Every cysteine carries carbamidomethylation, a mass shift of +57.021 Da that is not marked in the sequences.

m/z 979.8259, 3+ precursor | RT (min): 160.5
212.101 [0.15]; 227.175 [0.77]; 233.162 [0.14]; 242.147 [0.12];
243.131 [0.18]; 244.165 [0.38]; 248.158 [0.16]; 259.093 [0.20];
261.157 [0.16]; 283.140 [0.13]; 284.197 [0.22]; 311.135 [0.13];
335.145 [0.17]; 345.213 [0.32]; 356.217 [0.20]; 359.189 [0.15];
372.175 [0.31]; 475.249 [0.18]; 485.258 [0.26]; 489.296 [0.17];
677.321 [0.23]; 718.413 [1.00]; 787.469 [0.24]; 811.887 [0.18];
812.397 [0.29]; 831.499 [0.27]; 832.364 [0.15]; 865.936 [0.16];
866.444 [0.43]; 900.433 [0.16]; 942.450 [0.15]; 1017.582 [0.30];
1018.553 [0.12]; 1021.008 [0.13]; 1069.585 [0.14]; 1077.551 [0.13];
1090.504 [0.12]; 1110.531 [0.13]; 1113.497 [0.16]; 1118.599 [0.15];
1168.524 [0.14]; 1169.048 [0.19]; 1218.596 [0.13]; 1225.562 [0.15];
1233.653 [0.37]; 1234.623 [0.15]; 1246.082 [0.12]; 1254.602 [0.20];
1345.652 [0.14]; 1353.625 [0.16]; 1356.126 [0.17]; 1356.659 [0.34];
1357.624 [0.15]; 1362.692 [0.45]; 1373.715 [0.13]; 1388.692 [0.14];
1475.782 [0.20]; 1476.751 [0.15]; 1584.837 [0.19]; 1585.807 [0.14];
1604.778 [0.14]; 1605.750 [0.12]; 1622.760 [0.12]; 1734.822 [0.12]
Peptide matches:
1) LLGFGSALLDNVDPNPENFVGAGIIQTK + a calcium ion in place of two protons (+37.947 Da) (site open), 40%
Measured neutral mass: 2936.456 Da
Fragment assignments: 248.16 [y2], 489.30 [y4], 787.47 [y8], 1373.72 [y13], 1584.84 [y15], 1356.13 [y26(2+)], 227.18 [b2], 284.20 [b3], 1353.63 [b13], 359.19 [y3-17]

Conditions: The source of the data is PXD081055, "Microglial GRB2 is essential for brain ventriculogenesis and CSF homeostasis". organism=Mus musculus. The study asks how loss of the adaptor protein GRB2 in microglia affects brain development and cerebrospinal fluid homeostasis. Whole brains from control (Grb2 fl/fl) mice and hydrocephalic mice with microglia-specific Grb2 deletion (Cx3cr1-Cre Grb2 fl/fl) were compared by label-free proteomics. Enzyme: trypsin. Mass spectrometer: Q Exactive Plus. Fragmentation method: HCD.